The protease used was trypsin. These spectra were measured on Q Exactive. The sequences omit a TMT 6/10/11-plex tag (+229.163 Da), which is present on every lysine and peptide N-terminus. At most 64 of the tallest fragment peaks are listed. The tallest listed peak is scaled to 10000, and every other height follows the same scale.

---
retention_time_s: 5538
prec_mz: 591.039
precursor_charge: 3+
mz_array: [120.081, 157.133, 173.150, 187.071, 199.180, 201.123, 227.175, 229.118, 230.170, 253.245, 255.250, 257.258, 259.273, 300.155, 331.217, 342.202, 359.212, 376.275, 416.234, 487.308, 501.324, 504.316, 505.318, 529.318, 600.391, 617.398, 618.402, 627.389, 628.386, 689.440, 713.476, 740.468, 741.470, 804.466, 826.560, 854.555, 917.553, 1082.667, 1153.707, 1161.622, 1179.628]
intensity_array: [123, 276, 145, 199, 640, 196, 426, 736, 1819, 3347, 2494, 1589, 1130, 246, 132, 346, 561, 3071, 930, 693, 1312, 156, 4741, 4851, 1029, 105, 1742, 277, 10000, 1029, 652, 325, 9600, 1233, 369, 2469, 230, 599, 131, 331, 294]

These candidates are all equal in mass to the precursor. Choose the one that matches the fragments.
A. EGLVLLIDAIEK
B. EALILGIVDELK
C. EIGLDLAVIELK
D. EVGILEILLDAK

Option: A; peptide: EGLVLLIDAIEK.

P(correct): 0.99
Assigned peaks:
376.275	y1
505.318	y2
618.402	y3
689.440	y4
804.466	y5
917.553	y6
359.212	b1
416.234	b2
529.318	b3
628.386	b4
741.470	b5
854.555	b6
1082.667	b8
1153.707	b9
487.308	y2-18
600.391	y3-18
331.217	a1
501.324	a3
713.476	a5
826.560	a6
187.071	DA internal
199.180	LL-28 internal
201.123	ID-28 internal
227.175	LL internal
229.118	ID internal
300.155	IDA internal
342.202	LID internal
230.170	intact tag